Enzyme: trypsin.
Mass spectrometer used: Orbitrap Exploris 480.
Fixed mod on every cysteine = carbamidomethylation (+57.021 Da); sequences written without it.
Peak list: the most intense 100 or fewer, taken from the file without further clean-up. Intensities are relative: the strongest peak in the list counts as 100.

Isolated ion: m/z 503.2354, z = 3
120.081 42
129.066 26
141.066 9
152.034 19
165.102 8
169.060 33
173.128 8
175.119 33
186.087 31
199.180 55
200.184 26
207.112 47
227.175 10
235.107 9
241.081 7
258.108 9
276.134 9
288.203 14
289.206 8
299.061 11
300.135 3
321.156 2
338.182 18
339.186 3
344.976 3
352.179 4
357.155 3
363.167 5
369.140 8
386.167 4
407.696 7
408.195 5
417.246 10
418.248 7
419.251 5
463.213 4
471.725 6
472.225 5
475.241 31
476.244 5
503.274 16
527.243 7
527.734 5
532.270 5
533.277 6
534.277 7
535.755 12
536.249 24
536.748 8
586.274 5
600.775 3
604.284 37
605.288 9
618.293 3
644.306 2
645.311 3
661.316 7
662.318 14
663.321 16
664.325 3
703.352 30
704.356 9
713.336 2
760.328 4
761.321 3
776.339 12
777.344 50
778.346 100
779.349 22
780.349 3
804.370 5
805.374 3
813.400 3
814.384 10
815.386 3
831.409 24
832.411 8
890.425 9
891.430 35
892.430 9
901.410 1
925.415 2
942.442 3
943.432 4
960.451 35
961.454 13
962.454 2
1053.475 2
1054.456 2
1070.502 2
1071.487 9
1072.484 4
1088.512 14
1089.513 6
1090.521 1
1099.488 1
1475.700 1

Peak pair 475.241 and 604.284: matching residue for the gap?
A gap of 129.043 fits glutamate (E), residue mass 129.043.

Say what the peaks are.
207.11: internal-SF-CO | 120.08: imm F | 604.28: y4 | 960.45: y7 | 175.12: y1 | 169.06: b2-NH3 | 186.09: b2 | 475.24: y3 | 703.35: y5 | 831.41: y6 | 536.25: y8-NH3²⁺ | 338.18: y2 | 1088.51: y8 | 961.45: y7 13C | 535.76: y8-H2O²⁺ | 814.38: y6-NH3 | 258.11: internal-QE | 1071.49: y8-NH3 | 704.36: y5 13C | 605.29: y4 13C | 276.13: internal-FQ | 235.11: internal-SF | 536.75: y8-NH3²⁺ 13C | 832.41: y6 13C | 407.70: y6-NH3²⁺ | 1089.51: y8 13C | 471.73: y7-H2O²⁺ | 472.23: y7-H2O²⁺ 13C | 363.17: internal-QSF | 586.27: y4-H2O | 476.24: y3 13C | 408.20: y6-NH3²⁺ 13C | 352.18: y5²⁺ | 1072.48: y8-NH3 13C | 943.43: y7-NH3 | 386.17: internal-QEQ | 813.40: y6-H2O | 942.44: y7-H2O | 618.29: y9²⁺ | 815.39: y6-NH3 13C | 339.19: y2 13C | 321.16: y2-NH3 | 962.45: y7 13C2 | 1070.50: y8-H2O | 1090.52: y8 13C2

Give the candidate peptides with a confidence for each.
- GQSFQEQVEHYR	99%

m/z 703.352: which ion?
m/z 703.352 is due to y5, that is, the last 5 residues (VEHYR), charge 1+.

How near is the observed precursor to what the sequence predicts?
By calculation the m/z is 503.2357, which means an error of -0.5 ppm.

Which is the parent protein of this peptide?
U2 snRNP-associated SURP motif-containing protein (U2SURP, O15042, Homo sapiens), residues 868 to 879; it is shared, with other genes numbering 1.